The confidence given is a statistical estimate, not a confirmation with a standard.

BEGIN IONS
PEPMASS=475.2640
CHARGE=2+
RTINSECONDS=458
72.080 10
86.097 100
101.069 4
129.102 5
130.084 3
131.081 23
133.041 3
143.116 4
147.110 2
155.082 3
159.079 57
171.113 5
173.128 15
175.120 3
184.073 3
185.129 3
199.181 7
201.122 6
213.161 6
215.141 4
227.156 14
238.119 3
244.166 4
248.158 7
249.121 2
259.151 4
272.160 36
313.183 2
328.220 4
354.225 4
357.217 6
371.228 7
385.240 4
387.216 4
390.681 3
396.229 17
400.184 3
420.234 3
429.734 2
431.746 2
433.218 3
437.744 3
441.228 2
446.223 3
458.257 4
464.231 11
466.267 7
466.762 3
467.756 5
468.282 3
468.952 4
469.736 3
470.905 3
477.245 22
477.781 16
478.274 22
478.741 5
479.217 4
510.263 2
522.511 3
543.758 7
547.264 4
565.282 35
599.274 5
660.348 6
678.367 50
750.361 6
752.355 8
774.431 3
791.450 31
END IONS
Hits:
  SAILTSETK 99%
Molecular formula: C40H72N10O16 | Mass error: +0.7 ppm | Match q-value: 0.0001 | Order not shown by the fragments: S6-E7
Peak annotations: immonium L/I 86.097 | y1-H2O 129.102 | y1-NH3 130.084 | a2 131.081 | y1 147.110 | b2 159.079 | int. AI 185.129 | a3 244.166 | y2 248.158 | b3 272.160 | int. ILT 328.220 | b4 385.240 | y7-H2O(2+) 387.216 | y7(2+) 396.229 | y8(2+) 431.746 | y4-H2O 446.223 | y4 464.231 | b5-H2O 468.282 | y5-H2O 547.264 | y5 565.282 | y6-H2O 660.348 | y6 678.367 | y7-NH3 774.431 | y7 791.450

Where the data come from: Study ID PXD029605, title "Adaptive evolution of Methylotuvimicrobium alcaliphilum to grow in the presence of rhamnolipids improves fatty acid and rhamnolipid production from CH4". organism=Methylotuvimicrobium alcaliphilum 20Z. Experimental condition: material: cells; medium: Pi medium with methane. The protease used was trypsin. The peptides were measured on 6550 iFunnel Q-TOF LC/MS.